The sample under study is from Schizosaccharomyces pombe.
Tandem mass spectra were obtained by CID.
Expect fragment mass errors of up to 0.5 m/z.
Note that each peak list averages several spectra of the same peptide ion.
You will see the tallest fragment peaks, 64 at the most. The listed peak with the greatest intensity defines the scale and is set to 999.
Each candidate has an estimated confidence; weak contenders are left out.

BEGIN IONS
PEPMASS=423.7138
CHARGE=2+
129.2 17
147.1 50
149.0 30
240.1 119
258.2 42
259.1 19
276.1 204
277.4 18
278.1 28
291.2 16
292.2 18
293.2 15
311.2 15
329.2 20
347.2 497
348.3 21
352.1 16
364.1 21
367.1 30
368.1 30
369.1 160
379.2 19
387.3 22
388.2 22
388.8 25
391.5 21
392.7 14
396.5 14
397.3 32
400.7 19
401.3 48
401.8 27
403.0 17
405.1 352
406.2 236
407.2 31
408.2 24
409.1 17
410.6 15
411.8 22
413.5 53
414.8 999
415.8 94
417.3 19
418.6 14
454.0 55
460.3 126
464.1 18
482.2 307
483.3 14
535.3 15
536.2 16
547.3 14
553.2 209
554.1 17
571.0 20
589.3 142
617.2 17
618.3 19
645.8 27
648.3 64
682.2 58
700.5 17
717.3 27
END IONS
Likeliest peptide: EQELAEK (0.99)
Modifications: none | Calculated mass: 845.4131 Da | Bonds covered: 6 of 6 | From protein: Secretory component protein psh3 (psh3, Q9Y876) | Organism: Schizosaccharomyces pombe | Order taken from the database: none
Peak assignments:
147.1 → y1
276.1 → y2
347.2 → y3
460.3 → y4
589.3 → y5
717.3 → y6
329.2 → y3-H2O
240.1 → b2-H2O
369.1 → b3-H2O
482.2 → b4-H2O
553.2 → b5-H2O
414.8 → p-H2O²⁺
554.1 → b5-H2O isotope